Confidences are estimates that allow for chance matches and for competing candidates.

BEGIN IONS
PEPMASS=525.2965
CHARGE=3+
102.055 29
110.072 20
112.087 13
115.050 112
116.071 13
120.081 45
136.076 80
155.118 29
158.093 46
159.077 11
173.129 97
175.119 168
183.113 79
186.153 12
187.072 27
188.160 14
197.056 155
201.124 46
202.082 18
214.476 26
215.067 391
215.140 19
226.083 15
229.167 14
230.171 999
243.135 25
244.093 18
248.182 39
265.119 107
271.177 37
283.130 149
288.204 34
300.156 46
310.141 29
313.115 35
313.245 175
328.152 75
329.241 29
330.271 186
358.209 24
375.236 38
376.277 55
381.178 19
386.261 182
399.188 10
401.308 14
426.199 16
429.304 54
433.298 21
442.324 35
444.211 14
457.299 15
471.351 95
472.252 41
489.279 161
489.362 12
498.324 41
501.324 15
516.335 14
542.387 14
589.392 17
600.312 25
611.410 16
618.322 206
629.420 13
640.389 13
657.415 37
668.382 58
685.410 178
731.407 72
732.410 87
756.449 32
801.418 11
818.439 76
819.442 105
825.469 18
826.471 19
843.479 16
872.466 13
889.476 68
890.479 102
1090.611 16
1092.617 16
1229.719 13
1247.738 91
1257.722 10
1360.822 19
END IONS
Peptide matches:
- [+229.1629]-NLK[+100.0160]ASLENSLR - probable
Modifications: a TMT 6/10/11-plex tag on the N-terminus and succinylation on K3
Chemical formula: C64[13C]4H117N18[15N]O23
Monoisotopic mass: 1572.8674 Da
Precursor error: +0.2 ppm
Share of listed intensity explained: 44%
Source protein: Keratin, type I cytoskeletal 18 (KRT18, P05783)
Protein positions: 315-325
Taxon: Homo sapiens
Order taken from the database: N1-L2
What each peak is: 230.17: intact tag, 618.32: y5, 685.41: b3, 175.12: y1, 489.28: y4, 818.44: y7, 731.41: y6, 889.48: y8, 668.38: b3-NH3, 429.30: a2, 158.09: y1-NH3, 472.25: y4-NH3, 375.24: y3, 271.18: y2-NH3, 657.42: a3, 288.20: y2, 756.45: b4, 102.06: imm(E), 600.31: y5-H2O, 358.21: y3-NH3, 826.47: b5-H2O 13C, 825.47: b5-H2O, 843.48: b5, 457.30: b2, 444.21: internal-SLEN, 112.09: imm(R-NH3), 801.42: y7-NH3

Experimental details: The sample was sourced from Homo sapiens. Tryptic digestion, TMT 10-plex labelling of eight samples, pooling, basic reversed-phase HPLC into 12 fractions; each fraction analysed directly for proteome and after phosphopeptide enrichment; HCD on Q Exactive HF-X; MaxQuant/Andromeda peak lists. The sample: strain: iPSC line with NKX2-1 GFP and SFTPC tdTomato reporters; material: iPSC-derived alveolar epithelial type 2 cells; genotype: doxycycline-inducible KRAS G12D in AAVS1; extract: whole proteome; tmt mix: doxycycline vs vehicle. The protease used was trypsin. The instrument in this experiment was Q Exactive HF-X. The peak lists were processed by MaxQuant, which moves fragments of known charge to their 1+ m/z.